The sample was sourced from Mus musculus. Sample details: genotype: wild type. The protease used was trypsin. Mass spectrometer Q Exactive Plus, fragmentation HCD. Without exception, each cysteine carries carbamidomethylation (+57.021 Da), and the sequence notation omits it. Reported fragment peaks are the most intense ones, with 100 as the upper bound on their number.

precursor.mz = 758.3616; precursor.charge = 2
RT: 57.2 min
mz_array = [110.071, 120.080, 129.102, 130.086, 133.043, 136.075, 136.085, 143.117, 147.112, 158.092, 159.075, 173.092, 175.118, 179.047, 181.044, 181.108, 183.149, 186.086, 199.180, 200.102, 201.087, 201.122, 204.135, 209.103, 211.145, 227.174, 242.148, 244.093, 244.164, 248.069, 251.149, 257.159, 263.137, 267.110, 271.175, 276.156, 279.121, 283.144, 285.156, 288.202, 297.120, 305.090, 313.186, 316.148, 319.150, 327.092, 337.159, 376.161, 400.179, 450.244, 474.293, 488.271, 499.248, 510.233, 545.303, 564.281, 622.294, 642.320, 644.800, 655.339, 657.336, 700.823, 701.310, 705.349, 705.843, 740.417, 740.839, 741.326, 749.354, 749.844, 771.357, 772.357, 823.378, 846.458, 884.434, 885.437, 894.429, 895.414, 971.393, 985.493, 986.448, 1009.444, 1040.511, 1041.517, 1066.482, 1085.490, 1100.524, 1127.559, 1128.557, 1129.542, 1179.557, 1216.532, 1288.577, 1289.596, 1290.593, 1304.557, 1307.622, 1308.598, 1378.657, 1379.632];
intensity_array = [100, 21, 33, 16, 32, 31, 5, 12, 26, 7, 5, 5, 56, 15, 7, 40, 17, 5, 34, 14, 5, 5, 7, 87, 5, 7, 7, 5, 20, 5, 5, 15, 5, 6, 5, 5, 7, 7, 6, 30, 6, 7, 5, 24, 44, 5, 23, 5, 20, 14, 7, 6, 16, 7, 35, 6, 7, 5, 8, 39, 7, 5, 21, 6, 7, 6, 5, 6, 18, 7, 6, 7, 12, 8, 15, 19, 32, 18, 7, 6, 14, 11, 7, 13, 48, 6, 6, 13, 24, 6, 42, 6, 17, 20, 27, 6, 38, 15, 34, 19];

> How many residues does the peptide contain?
13 residues in total.

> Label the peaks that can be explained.
175.118 → y1
288.202 → y2
545.303 → y4
894.429 → y7
1009.444 → y8
1066.482 → y9
1179.557 → y10
1307.622 → y11
1378.657 → y12
209.103 → b2
337.159 → b3
450.244 → b4
622.294 → b6
158.092 → y1-NH3
271.175 → y2-NH3
642.320 → y5-H2O
1289.596 → y11-H2O
1290.593 → y11-NH3
319.150 → b3-H2O
181.108 → a2
749.354 → precursor-H2O^2
749.844 → precursor-NH3^2
200.102 → AQ internal
242.148 → QL internal
244.093 → DQ internal
313.186 → AQL internal
110.071 → imm H
136.075 → imm Y

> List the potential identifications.
HAQLGDAYDQEIR [confident, 99%]